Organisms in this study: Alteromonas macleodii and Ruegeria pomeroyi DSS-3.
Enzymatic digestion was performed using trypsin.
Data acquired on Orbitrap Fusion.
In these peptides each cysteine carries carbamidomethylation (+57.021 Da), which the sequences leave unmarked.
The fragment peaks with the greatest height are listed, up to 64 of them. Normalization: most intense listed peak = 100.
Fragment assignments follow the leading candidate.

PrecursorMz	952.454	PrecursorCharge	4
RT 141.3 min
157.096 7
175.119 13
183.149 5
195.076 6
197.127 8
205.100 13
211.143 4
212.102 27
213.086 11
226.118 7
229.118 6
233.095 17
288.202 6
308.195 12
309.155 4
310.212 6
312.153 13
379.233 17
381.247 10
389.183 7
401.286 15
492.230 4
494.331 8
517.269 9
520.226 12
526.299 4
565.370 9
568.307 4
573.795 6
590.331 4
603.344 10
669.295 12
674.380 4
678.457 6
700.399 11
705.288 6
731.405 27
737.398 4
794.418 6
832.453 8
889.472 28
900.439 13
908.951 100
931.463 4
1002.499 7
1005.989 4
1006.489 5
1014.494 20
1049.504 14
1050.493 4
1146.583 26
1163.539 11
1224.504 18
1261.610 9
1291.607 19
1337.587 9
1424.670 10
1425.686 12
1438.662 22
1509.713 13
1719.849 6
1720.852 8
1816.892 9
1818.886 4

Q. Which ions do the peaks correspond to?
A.
m/z 175.119: y1 +R
m/z 288.202: y2 +L
m/z 401.286: y3 +I
m/z 603.344: y5 +SD
m/z 674.380: y6 +A
m/z 731.405: y7 +G
m/z 832.453: y8 +T
m/z 889.472: y9 +G
m/z 1049.504: y10 +C
m/z 1163.539: y11 +N
m/z 1291.607: y13 +GA
m/z 1438.662: y14 +F
m/z 1509.713: y15 +A
m/z 1719.849: y17 +PL
m/z 1816.892: y18 +P
m/z 908.951: y18(2+)
m/z 1014.494: y20(2+) +PN
m/z 233.095: b2 +TM
m/z 520.226: b5 +MGV
m/z 1224.504: b12
m/z 1337.587: b13 +L
m/z 900.439: y18-NH3(2+)
m/z 1005.989: y20-NH3(2+)
m/z 205.100: a2
m/z 492.230: a5
m/z 157.096: internal-GV
m/z 183.149: internal-LP-CO
m/z 211.143: internal-LP
m/z 212.102: internal-PN
m/z 229.118: internal-VE
m/z 308.195: internal-PPL
m/z 309.155: internal-PNP
m/z 379.233: internal-PPLA
m/z 389.183: internal-MGVT
m/z 526.299: internal-PPLAF
m/z 590.331: internal-PNPPLA
m/z 1006.489: y20-NH3(2+) iso1
m/z 1720.852: y17 iso1

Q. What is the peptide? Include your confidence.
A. TMMGVTSADMAQLVETLPNPPLAFGANCGTGASDILR - highly likely
Further peaks fit a co-eluting peptide: LAPVLALPGATLQAIYDPQQYIDLNR/3 at m/z 951.86, with b4 381.247, b5 494.331, y4 517.269, b6 565.370, b7 678.457, y9 1146.583, y10 1261.610, y11 1424.670